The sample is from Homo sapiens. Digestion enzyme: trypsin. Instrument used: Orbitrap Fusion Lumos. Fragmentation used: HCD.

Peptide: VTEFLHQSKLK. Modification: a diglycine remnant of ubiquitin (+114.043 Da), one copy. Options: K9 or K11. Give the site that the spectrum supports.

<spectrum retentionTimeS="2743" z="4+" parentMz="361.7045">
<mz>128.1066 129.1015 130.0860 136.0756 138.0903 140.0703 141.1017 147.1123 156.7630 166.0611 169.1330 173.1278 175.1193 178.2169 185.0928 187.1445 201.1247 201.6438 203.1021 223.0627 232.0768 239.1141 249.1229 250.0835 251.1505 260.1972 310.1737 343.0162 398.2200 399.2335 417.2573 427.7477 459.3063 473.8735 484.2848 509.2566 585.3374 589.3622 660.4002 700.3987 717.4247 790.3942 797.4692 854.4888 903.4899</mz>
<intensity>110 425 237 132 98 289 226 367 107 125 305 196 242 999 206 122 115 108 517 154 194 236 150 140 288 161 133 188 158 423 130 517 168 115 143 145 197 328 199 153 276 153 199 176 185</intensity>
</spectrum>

Localization to K9 is in line with y1+ at 147.1123 and y2+ at 260.1972; localization to K11 is not. VTEFLHQSK[GG]LK, with K9 as the site.

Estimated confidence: confident
Annotation:
| m/z | ion |
|---|---|
| 147.1123 | y1+ |
| 260.1972 | y2+ |
| 589.3622 | y4+ |
| 717.4247 | y5+ |
| 854.4888 | y6+ |
| 427.7477 | y6++ |
| 484.2848 | y7++ |
| 201.1247 | b2+ |
| 129.1015 | y1-H2O+ |
| 130.0860 | y1-NH3+ |
| 700.3987 | y5-NH3+ |
| 173.1278 | a2+ |
| 398.2200 | int FLH |